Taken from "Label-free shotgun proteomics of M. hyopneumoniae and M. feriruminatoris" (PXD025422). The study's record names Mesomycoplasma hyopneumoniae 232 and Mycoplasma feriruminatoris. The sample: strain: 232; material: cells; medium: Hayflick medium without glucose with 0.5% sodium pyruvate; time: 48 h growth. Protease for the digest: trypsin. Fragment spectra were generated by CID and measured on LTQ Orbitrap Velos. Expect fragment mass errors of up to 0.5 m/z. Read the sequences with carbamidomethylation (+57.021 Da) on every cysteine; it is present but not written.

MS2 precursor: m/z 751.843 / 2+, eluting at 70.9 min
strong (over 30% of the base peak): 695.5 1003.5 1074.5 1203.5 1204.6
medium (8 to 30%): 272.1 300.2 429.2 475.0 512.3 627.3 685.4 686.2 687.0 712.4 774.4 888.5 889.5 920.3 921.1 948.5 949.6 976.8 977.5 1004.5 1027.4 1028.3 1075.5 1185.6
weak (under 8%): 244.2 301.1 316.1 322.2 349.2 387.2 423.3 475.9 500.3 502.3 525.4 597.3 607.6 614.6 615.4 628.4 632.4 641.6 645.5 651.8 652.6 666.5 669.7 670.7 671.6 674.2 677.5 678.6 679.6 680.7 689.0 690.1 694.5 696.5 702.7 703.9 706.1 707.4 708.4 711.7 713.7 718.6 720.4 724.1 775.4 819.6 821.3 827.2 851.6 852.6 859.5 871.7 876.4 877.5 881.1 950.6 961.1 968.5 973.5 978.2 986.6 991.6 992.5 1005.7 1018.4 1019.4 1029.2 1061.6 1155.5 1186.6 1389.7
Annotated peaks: 1203.5 [y10], 1074.5 [y9], 1204.6 [y10 M+1], 1003.5 [y8], 695.5 [y11++], 300.2 [b2], 1075.5 [y9 M+1], 888.5 [y7], 774.4 [y6], 627.3 [y5], 512.3 [y4], 272.1 [a2], 429.2 [b3], 889.5 [y7 M+1], 1004.5 [y8 M+1], 1185.6 [y10-H2O], 712.4 [b6-NH3], 991.6 [b8], 500.3 [b4], 349.2 [y3], 628.4 [y5 M+1], 876.4 [b7], 615.4 [b5], 775.4 [y6 M+1], 1389.7 [y11], 597.3 [b5-H2O], 992.5 [b8 M+1], 502.3 [y8++], 877.5 [b7 M+1], 973.5 [b8-H2O]
Sequence: IWEADNFDYTTK
Confidence: 99%
Elemental formula: C69H95N15O23; Calculated monoisotopic mass: 1501.6725 Da; Protein match: DUF31 domain-containing protein (mhp367, Q600T7); Protein positions: 402-413; Taxon: Mesomycoplasma hyopneumoniae; Order not fixed by the main ion series: T10-K12